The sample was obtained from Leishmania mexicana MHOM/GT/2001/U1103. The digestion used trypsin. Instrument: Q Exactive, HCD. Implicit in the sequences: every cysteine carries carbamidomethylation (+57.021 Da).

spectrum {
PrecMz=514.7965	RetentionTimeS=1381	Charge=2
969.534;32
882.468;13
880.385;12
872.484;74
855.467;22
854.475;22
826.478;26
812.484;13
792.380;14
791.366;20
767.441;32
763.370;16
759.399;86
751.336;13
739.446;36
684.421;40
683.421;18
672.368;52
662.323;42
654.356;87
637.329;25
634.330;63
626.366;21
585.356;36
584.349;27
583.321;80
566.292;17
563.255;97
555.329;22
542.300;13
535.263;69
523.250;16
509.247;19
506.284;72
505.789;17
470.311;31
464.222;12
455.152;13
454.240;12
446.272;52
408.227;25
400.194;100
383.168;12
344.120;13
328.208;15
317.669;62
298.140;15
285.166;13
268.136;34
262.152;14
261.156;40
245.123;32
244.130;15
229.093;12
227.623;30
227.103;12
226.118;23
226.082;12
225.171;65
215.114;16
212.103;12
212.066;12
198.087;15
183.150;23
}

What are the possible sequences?
RISPEALSR
Posterior probability: 0.99

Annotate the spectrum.
m/z 262.152: y2
m/z 446.272: y4
m/z 672.368: y6
m/z 759.399: y7
m/z 872.484: y8
m/z 583.321: b5
m/z 654.356: b6
m/z 767.441: b7
m/z 854.475: b8
m/z 245.123: y2-NH3
m/z 855.467: y8-NH3
m/z 566.292: b5-NH3
m/z 637.329: b6-NH3
m/z 555.329: a5
m/z 626.366: a6
m/z 739.446: a7
m/z 826.478: a8
m/z 505.789: parent-H2O++
m/z 506.284: parent-NH3++
m/z 298.140: int. PEA